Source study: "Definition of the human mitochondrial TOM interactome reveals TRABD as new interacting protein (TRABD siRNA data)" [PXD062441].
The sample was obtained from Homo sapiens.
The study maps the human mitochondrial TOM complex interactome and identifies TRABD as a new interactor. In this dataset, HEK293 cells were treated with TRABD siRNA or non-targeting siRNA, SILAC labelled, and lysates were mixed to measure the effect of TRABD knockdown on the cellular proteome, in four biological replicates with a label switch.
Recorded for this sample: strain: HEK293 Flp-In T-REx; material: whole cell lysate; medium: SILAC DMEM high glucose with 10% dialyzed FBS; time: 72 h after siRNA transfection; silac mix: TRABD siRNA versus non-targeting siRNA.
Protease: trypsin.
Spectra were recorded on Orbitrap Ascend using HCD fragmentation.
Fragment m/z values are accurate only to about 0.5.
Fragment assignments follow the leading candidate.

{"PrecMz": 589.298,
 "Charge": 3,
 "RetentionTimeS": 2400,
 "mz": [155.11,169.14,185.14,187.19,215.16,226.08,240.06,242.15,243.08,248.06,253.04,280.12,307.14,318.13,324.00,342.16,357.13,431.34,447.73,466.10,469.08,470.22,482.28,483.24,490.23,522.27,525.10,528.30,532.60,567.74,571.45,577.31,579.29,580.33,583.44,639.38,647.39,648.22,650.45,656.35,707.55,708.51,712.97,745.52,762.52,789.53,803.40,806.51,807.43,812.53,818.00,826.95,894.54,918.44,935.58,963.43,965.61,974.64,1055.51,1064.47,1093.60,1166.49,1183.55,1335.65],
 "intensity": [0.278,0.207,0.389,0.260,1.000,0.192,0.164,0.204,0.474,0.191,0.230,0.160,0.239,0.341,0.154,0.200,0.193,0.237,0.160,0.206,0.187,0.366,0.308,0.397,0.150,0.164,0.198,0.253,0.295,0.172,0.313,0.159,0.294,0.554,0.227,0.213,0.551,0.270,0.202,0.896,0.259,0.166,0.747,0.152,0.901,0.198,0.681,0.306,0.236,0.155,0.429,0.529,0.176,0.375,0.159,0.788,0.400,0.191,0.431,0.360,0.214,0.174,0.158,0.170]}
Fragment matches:
155.11 → y1
318.13 → y2
431.34 → y3
918.44 → y7
1055.51 → y8
1183.55 → y9
656.35 → y10^2
712.97 → y11^2
762.52 → y12^2
826.95 → y13^2
243.08 → b2
342.16 → b3
1335.65 → b11
806.51 → b13^2
1166.49 → y9-NH3
215.16 → a2
528.30 → y8^2 or y4-H2O
Shortlist:
#1 IEVLQQHENEDIYK[+8.0142] 99%
PTMs: a heavy SILAC label on K14
Molecular formula: C71[13C]6H120N18[15N]2O27
Monoisotopic mass: 1764.8774 Da
Taxon: Homo sapiens
Precursor neutral mass: 1764.872 Da
Residues whose order the peaks leave open: E8-D11